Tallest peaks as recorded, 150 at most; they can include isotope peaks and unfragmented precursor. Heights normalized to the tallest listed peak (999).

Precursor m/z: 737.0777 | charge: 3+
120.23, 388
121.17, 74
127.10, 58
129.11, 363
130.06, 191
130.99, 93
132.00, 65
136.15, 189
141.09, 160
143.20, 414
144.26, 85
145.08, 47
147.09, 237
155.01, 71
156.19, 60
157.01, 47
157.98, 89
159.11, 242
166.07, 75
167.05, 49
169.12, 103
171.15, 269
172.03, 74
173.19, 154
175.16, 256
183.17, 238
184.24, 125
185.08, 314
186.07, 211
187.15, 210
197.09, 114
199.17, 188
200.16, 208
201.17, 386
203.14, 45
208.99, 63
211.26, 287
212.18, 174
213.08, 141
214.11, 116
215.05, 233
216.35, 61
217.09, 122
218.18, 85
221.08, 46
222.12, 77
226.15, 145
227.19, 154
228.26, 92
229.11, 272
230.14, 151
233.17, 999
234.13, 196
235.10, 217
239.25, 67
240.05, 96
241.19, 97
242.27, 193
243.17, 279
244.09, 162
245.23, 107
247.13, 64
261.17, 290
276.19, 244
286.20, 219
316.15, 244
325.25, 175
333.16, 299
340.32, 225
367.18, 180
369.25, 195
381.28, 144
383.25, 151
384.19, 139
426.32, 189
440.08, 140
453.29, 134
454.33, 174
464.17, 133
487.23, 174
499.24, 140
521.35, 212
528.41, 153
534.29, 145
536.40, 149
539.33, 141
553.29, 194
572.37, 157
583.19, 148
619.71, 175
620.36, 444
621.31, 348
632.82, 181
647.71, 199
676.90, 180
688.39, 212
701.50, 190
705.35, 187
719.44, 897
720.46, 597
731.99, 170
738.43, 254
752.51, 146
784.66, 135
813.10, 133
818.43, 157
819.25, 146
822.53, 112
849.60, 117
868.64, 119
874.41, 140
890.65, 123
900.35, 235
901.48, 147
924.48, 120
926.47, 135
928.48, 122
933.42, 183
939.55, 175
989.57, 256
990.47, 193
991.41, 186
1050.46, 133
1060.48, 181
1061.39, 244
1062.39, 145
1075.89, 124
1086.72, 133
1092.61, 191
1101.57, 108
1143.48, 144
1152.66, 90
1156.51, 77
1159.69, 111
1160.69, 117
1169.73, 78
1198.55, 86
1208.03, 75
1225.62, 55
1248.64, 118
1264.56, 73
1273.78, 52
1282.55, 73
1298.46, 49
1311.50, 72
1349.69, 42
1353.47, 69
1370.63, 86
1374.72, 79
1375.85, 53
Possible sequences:
- AVASLDLGLPLVAGNVVSAEGTR: 99%
Monoisotopic mass: 2208.2114 Da
Intensity explained: 16%
From protein: GMP reductase (guaB1, A0QYE8)
Species: Mycolicibacterium smegmatis
Residues whose order the peaks leave open: A1-V2, S4-L11, G14-N15, S18-E20
Ions assigned: 143.20 a_2 | 171.15 b_2 | 175.16 y_1 | 242.27 b_3 | 276.19 y_2 | 333.16 y_3 | 539.33 b_6-H2O | 620.36 y_6 | 719.44 y_7 | 818.43 y_8 | 822.53 b_9-H2O | 989.57 y_10 | 990.47 y_10 iso1 | 1060.48 y_11 | 1159.69 y_12

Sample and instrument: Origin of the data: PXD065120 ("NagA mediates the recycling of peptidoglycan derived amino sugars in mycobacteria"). organism=Mycolicibacterium smegmatis. Sample details: material: whole cells; medium: Middlebrook 7H9; time: mid-exponential phase (OD600 0.8); genotype: nagA deletion mutant. Protease: trypsin. The instrument used was Orbitrap Fusion. Low-resolution MS/MS; allow 0.5 m/z on fragment masses.